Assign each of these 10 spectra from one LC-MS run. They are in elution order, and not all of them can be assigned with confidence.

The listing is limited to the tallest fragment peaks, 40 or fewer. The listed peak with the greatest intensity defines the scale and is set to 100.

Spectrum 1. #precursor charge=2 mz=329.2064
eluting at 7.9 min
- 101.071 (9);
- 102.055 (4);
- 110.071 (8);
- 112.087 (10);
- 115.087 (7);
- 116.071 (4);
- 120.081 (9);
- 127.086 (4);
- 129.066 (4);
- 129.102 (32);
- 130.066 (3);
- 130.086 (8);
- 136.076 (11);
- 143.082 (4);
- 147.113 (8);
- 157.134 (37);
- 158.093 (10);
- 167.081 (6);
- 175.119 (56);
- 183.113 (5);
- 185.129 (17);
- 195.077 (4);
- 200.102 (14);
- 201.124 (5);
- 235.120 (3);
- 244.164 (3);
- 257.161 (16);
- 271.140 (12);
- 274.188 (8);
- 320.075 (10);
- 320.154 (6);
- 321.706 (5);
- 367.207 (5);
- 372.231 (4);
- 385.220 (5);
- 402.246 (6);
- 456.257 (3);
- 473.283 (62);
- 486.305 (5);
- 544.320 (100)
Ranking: unassigned

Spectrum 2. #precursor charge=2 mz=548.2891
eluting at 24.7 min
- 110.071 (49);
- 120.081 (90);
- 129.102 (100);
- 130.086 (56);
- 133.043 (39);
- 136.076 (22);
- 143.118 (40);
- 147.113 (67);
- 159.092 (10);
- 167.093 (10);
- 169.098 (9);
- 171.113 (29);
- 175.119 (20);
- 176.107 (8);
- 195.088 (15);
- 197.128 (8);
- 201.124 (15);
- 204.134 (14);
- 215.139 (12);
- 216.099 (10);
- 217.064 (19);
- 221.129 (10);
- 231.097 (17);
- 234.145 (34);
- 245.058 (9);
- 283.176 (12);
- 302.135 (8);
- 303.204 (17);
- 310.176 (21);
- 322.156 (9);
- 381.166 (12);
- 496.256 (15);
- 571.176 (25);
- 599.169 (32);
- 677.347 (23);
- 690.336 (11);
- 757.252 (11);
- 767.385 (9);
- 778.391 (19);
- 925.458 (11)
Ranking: not identified

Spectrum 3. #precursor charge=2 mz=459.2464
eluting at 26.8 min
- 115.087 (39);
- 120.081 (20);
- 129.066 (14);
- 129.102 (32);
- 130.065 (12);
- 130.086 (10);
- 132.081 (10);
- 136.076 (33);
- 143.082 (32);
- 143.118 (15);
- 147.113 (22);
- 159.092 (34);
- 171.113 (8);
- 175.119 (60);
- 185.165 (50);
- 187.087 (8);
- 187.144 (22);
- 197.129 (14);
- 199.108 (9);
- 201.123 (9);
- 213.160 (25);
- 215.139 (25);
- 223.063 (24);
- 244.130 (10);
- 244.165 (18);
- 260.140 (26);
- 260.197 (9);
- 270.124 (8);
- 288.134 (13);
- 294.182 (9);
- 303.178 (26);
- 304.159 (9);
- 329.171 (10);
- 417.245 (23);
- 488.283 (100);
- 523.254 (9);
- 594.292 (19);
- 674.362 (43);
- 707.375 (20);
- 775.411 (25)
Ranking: unidentified

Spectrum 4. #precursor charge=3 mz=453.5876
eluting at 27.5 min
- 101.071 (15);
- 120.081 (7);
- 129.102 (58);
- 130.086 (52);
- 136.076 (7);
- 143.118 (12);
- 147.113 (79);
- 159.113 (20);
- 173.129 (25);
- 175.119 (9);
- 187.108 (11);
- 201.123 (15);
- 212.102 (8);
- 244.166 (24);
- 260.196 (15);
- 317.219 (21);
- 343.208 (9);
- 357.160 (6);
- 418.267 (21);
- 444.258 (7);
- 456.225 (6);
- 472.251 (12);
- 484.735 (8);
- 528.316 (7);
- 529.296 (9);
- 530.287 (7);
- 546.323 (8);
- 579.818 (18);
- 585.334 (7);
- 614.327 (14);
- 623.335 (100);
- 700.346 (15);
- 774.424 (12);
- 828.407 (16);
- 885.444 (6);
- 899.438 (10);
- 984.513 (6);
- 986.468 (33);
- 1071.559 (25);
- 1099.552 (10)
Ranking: unassigned

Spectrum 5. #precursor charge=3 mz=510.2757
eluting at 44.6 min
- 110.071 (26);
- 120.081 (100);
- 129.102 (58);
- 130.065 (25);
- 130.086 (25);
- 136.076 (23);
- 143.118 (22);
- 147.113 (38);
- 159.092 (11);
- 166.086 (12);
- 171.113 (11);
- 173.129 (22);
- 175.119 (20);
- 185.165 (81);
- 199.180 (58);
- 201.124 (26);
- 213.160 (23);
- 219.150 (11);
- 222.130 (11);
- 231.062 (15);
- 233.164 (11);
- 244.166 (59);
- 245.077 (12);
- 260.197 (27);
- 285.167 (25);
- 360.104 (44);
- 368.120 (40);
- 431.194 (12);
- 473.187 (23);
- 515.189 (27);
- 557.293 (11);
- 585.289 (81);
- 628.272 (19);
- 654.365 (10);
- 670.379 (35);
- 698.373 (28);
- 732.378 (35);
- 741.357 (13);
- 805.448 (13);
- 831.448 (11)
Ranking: no peptide assigned

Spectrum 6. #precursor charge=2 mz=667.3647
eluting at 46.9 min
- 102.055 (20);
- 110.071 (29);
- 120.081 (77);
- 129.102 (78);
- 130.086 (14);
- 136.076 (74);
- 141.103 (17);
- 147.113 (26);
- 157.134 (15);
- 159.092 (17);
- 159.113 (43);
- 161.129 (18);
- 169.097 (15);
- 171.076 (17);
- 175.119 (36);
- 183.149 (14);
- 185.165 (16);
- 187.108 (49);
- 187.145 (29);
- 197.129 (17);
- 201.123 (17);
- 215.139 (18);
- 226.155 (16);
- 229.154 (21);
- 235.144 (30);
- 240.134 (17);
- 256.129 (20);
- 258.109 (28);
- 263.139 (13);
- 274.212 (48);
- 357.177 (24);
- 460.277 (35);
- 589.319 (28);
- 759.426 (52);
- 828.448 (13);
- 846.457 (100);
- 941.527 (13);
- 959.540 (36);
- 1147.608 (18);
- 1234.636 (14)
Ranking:
  VSSTLSGLEGE[Methyl]LK (uncertain)
Matched peaks: 147.113 = y(1), 460.277 = y(4), 589.319 = y(5), 759.426 = y(7), 846.457 = y(8), 959.540 = y(9), 187.108 = b(2), 129.102 = y(1)-H2O, 130.086 = y(1)-NH3, 828.448 = y(8)-H2O, 941.527 = y(9)-H2O, 169.097 = b(2)-H2O, 256.129 = b(3)-H2O, 357.177 = b(4)-H2O, 159.113 = a(2), 187.145 = int(TL-CO), 197.129 = int(TL-H2O), 201.123 = int(LS), 215.139 = int(TL), 102.055 = immonium E

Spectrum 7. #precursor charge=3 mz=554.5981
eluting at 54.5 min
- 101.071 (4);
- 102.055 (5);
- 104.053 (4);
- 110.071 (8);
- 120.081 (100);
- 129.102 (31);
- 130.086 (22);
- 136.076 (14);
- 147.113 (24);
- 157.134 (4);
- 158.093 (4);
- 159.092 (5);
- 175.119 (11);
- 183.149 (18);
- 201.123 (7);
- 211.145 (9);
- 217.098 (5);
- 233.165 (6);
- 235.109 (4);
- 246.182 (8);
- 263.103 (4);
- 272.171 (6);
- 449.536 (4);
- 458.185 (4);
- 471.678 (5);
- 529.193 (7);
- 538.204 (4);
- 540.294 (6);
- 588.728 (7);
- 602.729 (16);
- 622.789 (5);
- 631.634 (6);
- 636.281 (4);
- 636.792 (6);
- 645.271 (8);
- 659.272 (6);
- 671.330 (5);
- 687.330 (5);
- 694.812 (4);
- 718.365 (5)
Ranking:
  FDVSQYAPEEIVVK + a calcium ion in place of two protons (+37.947 Da) (site open) (uncertain)
Matched peaks: 147.113 = y(1), 246.182 = y(2), 263.103 = b(2), 129.102 = y(1)-H2O, 130.086 = y(1)-NH3, 235.109 = a(2), 101.071 = immonium Q, 102.055 = immonium E, 120.081 = immonium F, 136.076 = immonium Y

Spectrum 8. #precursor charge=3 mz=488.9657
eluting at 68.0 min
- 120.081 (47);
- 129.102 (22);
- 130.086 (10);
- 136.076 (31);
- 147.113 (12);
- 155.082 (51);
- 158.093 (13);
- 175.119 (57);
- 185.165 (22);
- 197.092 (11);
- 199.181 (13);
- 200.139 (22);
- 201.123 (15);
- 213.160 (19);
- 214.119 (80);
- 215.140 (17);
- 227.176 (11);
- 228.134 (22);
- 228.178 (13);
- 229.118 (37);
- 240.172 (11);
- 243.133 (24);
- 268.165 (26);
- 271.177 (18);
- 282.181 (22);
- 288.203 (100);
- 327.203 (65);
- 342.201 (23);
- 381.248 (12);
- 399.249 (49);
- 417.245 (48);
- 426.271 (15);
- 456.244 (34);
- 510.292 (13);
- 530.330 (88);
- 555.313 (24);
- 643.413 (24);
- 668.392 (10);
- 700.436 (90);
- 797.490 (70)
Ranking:
  VNIVEIPGILE[Methyl]VR (favoured)
Matched peaks: 175.119 = y(1), 417.245 = y(3), 530.330 = y(4), 643.413 = y(5), 700.436 = y(6), 797.490 = y(7), 399.249 = y(7) 2+, 214.119 = b(2), 327.203 = b(3), 426.271 = b(4), 555.313 = b(5), 668.392 = b(6), 158.093 = y(1)-NH3, 197.092 = b(2)-NH3, 155.082 = int(PG), 185.165 = int(IV-CO), 199.181 = int(IL-CO), 200.139 = int(NI-CO), 201.123 = int(VE-CO), 213.160 = int(IV), 215.140 = int(EI-CO), 227.176 = int(IL), 228.134 = int(NI), 229.118 = int(VE), 243.133 = int(EI), 268.165 = int(IPG), 342.201 = int(IVE), 381.248 = int(IPGI), 456.244 = int(NIVE)

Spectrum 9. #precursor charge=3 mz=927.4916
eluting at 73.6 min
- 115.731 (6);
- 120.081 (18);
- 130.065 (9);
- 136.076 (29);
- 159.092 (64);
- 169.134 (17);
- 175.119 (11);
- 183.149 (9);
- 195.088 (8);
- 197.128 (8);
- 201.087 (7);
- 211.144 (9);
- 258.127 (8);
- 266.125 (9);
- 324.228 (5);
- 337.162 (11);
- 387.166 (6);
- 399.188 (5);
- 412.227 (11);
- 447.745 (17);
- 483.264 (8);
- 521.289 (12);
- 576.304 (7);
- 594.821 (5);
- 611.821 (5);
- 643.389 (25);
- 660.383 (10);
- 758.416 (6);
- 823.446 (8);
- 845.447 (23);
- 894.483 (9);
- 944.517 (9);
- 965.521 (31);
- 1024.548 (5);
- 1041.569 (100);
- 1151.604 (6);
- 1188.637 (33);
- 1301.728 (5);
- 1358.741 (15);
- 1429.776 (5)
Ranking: no peptide assigned

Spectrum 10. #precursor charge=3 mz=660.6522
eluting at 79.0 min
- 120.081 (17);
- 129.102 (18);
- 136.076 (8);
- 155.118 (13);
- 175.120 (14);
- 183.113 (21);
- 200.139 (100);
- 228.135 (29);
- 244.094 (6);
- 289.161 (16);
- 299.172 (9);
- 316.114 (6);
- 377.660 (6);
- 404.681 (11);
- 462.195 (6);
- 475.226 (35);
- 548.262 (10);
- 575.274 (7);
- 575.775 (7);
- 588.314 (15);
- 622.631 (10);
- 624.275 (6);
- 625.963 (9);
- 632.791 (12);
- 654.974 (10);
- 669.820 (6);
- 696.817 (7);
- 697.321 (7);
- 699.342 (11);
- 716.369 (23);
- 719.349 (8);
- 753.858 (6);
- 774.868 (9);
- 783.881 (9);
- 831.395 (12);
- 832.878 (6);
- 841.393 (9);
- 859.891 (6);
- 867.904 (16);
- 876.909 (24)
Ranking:
  NLADEVKDLLDQIGEGGR with a calcium ion in place of two protons (+37.947 Da); the site is not settled (probable)
Matched peaks: 175.120 = y(1), 289.161 = y(3), 475.226 = y(5), 588.314 = y(6), 716.369 = y(7), 831.395 = y(8), 669.820 = y(12) 2+, 719.349 = y(13) 2+, 783.881 = y(14) 2+, 841.393 = y(15) 2+, 876.909 = y(16) 2+, 228.135 = b(2), 299.172 = b(3), 462.195 = b(8) 2+, 575.274 = b(10) 2+, 632.791 = b(11) 2+, 696.817 = b(12) 2+, 699.342 = y(7)-NH3, 774.868 = y(14)-H2O 2+, 832.878 = y(15)-NH3 2+, 867.904 = y(16)-H2O 2+, 624.275 = b(11)-NH3 2+, 200.139 = a(2), 654.974 = precursor-NH3 3+, 244.094 = int(DQ), 316.114 = int(ADE), 575.775 = b(10) 2+ isotope, 697.321 = b(12) 2+ isotope

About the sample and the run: Digested with trypsin. Data were collected with HCD fragmentation on Q Exactive Plus.